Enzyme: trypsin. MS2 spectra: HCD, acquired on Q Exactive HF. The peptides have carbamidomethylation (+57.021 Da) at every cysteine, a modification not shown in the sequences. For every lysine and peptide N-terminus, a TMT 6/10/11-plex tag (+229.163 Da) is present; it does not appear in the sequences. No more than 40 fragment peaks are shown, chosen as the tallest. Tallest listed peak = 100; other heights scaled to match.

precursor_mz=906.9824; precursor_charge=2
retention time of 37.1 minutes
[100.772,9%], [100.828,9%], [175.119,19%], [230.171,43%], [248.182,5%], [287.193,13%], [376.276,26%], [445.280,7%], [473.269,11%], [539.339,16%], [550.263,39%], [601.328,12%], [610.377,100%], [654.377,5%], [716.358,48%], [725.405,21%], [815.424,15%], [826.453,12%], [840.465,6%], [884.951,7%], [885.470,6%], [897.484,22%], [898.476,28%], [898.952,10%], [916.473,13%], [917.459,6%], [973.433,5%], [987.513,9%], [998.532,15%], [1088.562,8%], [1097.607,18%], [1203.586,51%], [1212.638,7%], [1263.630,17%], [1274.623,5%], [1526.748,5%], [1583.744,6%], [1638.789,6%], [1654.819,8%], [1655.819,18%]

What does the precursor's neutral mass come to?
1811.950 Da. Working: subtract the proton mass 1.00728 from the m/z, then multiply by 2.

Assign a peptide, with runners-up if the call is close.
1) GWQDVTATN[Deamidated]AYK (almost certain)

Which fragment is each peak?
230.171 whole tag, 287.193 b1, 376.276 y1, 445.280 a2, 473.269 b2, 539.339 y2, 601.328 b3, 610.377 y3, 716.358 b4, 725.405 y4, 815.424 b5, 826.453 y5, 897.484 y6, 898.476 precursor-NH3++, 916.473 b6, 987.513 b7, 998.532 y7, 1088.562 b8, 1097.607 y8, 1203.586 b9, 1212.638 y9, 1274.623 b10

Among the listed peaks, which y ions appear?
y1, y2, y3, y4, y5, y6, y7, y8 and y9.

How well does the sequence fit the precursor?
m/z (calc) = 906.9803; error = +2.4 ppm.

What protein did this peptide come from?
Tumor protein D52 (Tpd52, A0ABK0LBP7), residues 224 to 235.